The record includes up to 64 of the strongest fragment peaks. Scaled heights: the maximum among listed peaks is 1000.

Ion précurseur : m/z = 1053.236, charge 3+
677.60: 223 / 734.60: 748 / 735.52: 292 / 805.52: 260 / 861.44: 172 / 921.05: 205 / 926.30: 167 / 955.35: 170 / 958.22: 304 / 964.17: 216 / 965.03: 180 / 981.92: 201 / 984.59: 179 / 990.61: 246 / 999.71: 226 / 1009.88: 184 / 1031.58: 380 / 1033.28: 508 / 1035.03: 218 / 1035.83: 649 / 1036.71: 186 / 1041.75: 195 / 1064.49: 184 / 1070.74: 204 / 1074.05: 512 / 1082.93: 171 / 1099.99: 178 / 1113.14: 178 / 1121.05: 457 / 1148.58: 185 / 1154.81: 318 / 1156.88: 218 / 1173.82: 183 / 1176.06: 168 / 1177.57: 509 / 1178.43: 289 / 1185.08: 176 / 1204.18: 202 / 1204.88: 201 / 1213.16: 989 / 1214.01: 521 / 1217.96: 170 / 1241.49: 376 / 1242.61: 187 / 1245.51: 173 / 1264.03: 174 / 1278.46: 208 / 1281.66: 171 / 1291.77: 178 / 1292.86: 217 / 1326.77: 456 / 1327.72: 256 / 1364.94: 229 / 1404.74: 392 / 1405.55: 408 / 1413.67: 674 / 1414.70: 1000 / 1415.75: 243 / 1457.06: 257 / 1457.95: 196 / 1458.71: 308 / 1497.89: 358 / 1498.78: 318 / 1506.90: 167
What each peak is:
677.60	y7
734.60	y8 +G
805.52	y9 +A
1031.58	y11 +II
1064.49	b21^2
1121.05	b22^2 +I
1177.57	b23^2 +I
1241.49	b25^2 +AG
1291.77	b26^2 +T
1413.67	b29^2 +SGV
1457.06	b30^2 +S
735.52	y8 13C
Likeliest peptide: AISSLEGVVDHGLFLDMATAVIIAGTSGVSVK
Match confidence: probable
Monoisotopic mass: 3156.6741 Da
Bond coverage: 8 of 31
Neutral mass: 3156.686 Da
Order not fixed by the main ion series: A1-V21, S27-V29, V31-K32

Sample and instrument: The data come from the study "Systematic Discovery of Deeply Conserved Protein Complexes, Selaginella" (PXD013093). The sample was prepared from Selaginella moellendorffii. Sample conditions: run type: fraction series; material: green tissue; extract: native protein extract, size exclusion chromatography; fraction: SEC fraction 26. The enzyme used for digestion was trypsin. Run on Orbitrap Fusion Lumos. The fragment scans are low resolution (about ±0.5 m/z).